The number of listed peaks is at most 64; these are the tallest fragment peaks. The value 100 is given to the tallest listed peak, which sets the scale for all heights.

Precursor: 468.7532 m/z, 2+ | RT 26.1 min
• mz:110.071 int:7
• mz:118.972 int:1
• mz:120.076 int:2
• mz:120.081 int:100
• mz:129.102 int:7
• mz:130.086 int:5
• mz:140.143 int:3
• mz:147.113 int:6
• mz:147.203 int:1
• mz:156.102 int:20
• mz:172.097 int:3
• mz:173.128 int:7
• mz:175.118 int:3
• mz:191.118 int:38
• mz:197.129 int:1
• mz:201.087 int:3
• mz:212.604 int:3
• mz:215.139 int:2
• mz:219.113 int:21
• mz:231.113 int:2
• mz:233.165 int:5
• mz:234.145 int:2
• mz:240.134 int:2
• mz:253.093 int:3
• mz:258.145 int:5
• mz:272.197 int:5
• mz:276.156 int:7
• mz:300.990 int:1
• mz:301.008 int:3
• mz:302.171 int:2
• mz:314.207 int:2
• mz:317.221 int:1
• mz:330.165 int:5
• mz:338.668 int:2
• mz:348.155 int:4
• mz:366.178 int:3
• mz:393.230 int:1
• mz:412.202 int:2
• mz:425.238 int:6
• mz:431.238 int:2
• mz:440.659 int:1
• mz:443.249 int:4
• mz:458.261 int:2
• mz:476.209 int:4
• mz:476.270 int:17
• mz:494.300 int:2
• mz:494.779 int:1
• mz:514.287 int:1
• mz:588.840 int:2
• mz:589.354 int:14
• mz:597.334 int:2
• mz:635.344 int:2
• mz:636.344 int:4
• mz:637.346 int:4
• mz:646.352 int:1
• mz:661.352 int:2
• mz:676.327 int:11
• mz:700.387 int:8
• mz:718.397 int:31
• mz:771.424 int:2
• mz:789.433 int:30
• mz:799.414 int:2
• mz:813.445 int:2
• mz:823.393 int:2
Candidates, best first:
1. FAEIK(+72.02)EK	moderate, 75%
Assigned peaks: 120.081: F immonium, 129.102: y1-H2O, 130.086: y1-NH3, 147.113: y1, 191.118: a2, 201.087: internal AE, 219.113: b2, 258.145: y2-H2O, 276.156: y2, 302.171: internal K(+72.02)E-CO, 314.207: internal IK(+72.02), 330.165: internal K(+72.02)E, 348.155: b3, 425.238: internal EIK(+72.02)-H2O, 443.249: internal EIK(+72.02), 458.261: y3-H2O, 476.270: y3, 514.287: internal AEIK(+72.02), 589.354: y4, 661.352: b5, 700.387: y5-H2O, 718.397: y5, 771.424: y6-H2O, 789.433: y6

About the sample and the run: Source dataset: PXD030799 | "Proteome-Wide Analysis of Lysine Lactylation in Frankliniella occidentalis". The sample under study is from Frankliniella sp. BIOUG14947-G11. Proteins were cut into peptides with trypsin. How were the spectra acquired? On Q Exactive HF, using HCD.